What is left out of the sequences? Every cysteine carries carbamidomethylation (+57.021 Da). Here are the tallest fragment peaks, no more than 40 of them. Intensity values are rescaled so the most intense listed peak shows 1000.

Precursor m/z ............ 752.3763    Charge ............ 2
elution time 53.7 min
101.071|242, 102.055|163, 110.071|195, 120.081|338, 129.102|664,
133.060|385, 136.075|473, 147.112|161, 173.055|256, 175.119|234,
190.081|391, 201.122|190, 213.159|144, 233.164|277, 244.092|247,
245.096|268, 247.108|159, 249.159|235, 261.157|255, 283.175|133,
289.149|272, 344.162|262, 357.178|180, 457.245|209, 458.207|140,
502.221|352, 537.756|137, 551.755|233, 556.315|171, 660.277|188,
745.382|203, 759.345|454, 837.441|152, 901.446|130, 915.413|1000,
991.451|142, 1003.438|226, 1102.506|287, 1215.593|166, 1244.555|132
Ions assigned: 133.060 = y(1), 190.081 = y(2), 289.149 = y(3), 745.382 = y(7), 660.277 = b(6), 759.345 = b(7), 1003.438 = b(9), 502.221 = b(9) 2+, 1102.506 = b(10), 551.755 = b(10) 2+, 1215.593 = b(11), 173.055 = y(2)-NH3, 344.162 = internal-VPM(+15.99), 457.245 = internal-PM(+15.99)VL, 556.315 = internal-PM(+15.99)VLV
Peptide: VKDSDDVPM(+15.99)VLVGN
Chance of being right: 0.98
Elemental formula: C63H106N16O24S

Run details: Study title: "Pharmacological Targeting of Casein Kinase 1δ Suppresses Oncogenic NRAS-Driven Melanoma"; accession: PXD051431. The analysed material came from Homo sapiens. The sample: material: cells; treatment: bait: FLAG-S-USP46; extract: tandem affinity purification (anti-FLAG then S-protein). Protease used: trypsin. Instrument and fragmentation method: Q Exactive, HCD.